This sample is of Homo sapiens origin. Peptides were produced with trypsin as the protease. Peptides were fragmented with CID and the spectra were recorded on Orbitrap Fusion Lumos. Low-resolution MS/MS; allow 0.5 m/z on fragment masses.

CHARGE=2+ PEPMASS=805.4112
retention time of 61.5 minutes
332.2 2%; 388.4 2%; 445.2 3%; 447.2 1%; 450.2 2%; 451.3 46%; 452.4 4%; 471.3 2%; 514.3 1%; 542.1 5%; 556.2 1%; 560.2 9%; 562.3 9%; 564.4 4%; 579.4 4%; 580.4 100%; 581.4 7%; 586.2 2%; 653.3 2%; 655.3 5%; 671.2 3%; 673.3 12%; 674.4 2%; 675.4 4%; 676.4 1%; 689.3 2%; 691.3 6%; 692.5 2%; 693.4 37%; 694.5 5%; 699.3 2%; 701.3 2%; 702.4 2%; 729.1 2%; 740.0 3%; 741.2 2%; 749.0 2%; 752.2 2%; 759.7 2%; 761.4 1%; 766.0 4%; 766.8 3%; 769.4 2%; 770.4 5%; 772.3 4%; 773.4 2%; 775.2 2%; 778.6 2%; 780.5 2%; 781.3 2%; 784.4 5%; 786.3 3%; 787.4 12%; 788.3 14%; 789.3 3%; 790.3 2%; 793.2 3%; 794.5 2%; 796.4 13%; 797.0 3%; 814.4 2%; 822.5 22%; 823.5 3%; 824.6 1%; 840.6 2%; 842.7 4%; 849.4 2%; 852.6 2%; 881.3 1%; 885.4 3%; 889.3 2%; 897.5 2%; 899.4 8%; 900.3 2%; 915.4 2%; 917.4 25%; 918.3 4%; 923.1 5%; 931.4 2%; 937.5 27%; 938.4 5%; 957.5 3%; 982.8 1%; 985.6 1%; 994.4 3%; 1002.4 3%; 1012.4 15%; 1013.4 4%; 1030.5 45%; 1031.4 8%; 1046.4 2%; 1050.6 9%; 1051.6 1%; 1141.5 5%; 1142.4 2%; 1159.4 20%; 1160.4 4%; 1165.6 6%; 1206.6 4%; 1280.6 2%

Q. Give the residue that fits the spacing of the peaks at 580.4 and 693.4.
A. The residue mass of leucine or isoleucine (L/I) is 113.1, which matches the gap of 113.0.

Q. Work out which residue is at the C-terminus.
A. That is lysine (K).

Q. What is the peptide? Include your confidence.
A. LDTDDLDEIEK(tmtpro)
Certainty: 99%
Lower-ranked matches: none

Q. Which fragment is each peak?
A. 445.2 [b4], 451.3 [y1], 452.4 [y1 13C], 542.1 [b5-H2O], 560.2 [b5], 562.3 [y2-H2O], 580.4 [y2], 581.4 [y2 13C], 655.3 [b6-H2O], 673.3 [b6], 674.4 [b6 13C], 675.4 [y3-H2O], 691.3 [y9^2], 693.4 [y3], 694.5 [y3 13C], 770.4 [b7-H2O], 788.3 [b7], 789.3 [b7 13C], 796.4 [prec-H2O^2], 822.5 [y4], 823.5 [y4 13C], 899.4 [b8-H2O], 900.3 [b8-H2O 13C], 917.4 [b8], 918.3 [b8 13C], 937.5 [y5], 938.4 [y5 13C], 1002.4 [a9], 1012.4 [b9-H2O], 1013.4 [b9-H2O 13C], 1030.5 [b9], 1031.4 [b9 13C], 1050.6 [y6], 1051.6 [y6 13C], 1141.5 [b10-H2O], 1142.4 [b10-H2O 13C], 1159.4 [b10], 1160.4 [b10 13C], 1165.6 [y7]

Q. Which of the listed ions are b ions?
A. b4, b5, b6, b7, b8, b9 and b10.

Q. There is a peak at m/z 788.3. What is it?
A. For m/z 788.3, the assignment is b7: the first 7 residues (LDTDDLD), charge 1+.

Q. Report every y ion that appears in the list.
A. y1, y2, y3, y4, y5, y6, y7 and y9.

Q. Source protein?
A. ATP-dependent RNA helicase DDX19A (DDX19A, Q9NUU7), residues 465 to 475 (shared; other genes: 1).